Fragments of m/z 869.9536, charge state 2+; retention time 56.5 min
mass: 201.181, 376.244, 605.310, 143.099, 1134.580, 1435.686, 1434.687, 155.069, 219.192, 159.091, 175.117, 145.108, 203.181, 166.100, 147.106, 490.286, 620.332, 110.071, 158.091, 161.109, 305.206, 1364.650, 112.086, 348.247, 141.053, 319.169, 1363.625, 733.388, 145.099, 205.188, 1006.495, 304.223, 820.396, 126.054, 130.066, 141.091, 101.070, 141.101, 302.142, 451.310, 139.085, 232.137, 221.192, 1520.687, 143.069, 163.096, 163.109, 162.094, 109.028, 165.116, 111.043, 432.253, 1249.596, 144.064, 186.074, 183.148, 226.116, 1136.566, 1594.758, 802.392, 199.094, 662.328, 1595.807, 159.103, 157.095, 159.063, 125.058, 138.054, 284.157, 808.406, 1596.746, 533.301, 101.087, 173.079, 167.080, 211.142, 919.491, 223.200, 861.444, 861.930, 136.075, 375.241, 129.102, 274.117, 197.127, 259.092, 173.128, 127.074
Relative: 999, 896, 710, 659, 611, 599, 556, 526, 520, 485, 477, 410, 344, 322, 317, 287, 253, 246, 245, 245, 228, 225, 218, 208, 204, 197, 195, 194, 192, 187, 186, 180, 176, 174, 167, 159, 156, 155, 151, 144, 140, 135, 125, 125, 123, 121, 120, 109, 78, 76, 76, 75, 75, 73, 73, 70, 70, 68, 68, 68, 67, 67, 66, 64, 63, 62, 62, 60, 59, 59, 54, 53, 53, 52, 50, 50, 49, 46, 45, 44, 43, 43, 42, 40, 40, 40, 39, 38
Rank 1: [iTRAQ8plex]-ANDGASWISTLSGR
Chance of being right: 99%
Molecular formula: C67[13C]7H119N22[15N]O25; Monoisotopic mass: 1737.8953 Da; Mass error: -1.5 ppm; Matched intensity: 36%; Cleavages seen: 13 of 13; Residues whose order the peaks leave open: none
Peak labels: y1 175.117, y2 232.137, y3 319.169, y4 432.253, y5 533.301, y6 620.332, y8 919.491, y11 1134.580, y12 1249.596, y13 1363.625, b1 376.244, b2 490.286, b3 605.310, b4 662.328, b5 733.388, b6 820.396, b7 1006.495, y1-NH3 158.091, y3-NH3 302.142, b6-H2O 802.392, a1 348.247, parent-NH3++ 861.444, imm R-NH3 112.086, imm W 159.091

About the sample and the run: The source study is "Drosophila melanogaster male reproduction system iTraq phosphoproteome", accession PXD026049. The sample was taken from Drosophila melanogaster. The proteins were cleaved with trypsin. MS2 spectra: HCD, acquired on Q Exactive HF.